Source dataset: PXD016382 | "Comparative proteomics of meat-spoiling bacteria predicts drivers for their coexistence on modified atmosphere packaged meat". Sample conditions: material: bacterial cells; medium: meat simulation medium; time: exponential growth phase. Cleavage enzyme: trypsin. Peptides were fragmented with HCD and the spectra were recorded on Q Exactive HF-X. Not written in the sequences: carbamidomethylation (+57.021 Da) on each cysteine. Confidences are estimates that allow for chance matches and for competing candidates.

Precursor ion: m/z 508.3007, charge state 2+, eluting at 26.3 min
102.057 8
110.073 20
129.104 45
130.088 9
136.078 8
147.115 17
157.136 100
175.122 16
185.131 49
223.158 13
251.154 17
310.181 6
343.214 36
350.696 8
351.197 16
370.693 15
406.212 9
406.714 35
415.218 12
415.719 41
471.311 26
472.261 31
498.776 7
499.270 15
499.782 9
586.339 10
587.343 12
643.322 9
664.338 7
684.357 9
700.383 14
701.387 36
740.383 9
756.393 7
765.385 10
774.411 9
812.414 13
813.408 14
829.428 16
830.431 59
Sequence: KIDQEAAIK - high, 90%
Molecular formula: C44H78N12O15 | Monoisotopic mass: 1014.5710 Da | Matched intensity: 7% | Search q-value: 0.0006 | Protein's organism: Brochothrix thermosphacta
Assigned peaks: imm E (102.057), y(1)-NH3 (130.088), y(1) (147.115), parent-NH3^2 (499.782), b(7) (756.393), y(7) (774.411)